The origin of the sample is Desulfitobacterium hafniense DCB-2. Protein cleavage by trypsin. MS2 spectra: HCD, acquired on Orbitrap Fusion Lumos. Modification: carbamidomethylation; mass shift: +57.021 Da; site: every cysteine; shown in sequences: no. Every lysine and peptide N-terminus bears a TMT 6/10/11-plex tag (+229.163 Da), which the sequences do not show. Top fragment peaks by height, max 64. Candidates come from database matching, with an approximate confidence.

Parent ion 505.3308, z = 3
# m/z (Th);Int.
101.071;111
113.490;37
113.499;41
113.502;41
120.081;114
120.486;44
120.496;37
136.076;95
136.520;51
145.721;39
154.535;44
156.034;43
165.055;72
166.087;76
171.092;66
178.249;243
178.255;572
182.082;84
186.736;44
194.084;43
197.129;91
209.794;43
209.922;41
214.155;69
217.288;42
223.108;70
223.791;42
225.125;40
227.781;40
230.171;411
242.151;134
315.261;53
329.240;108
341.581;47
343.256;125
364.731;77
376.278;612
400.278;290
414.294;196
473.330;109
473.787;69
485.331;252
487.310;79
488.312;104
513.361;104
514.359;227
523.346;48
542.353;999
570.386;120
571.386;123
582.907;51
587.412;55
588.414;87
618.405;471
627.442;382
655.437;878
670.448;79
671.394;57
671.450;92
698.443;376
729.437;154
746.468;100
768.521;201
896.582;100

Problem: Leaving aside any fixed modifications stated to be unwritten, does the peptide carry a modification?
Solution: Nope.

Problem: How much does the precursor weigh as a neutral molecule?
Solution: It is 1512.971 Da, since (m/z − 1.00728) × 3 gives that value.

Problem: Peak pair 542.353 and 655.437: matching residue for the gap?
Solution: The separation is 113.084, consistent with leucine or isoleucine (L/I) at residue mass 113.084.

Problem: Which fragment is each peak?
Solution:
| m/z | ion |
|---|---|
| 101.071 | Imm-Q |
| 214.155 | internal LQ-CO |
| 230.171 | intact tag |
| 242.151 | internal LQ |
| 315.261 | a1 |
| 343.256 | b1 |
| 364.731 | y4-H2O 2+ |
| 376.278 | y1 |
| 414.294 | b2 |
| 485.331 | b3 |
| 487.310 | y2-H2O |
| 514.359 | a4 |
| 542.353 | b4 |
| 618.405 | y3 |
| 627.442 | a5 |
| 655.437 | b5 |
| 729.437 | y4-NH3 |
| 746.468 | y4 |
| 768.521 | b6 |
| 896.582 | b7 |

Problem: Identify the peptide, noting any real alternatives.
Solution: LAAGLLQLEK - very strong

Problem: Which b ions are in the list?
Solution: b1, b2, b3, b4, b5, b6 and b7.

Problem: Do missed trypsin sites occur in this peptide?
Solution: No.

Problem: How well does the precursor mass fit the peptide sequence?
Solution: Since the calculated m/z is 505.3288, the error works out to +4.0 ppm.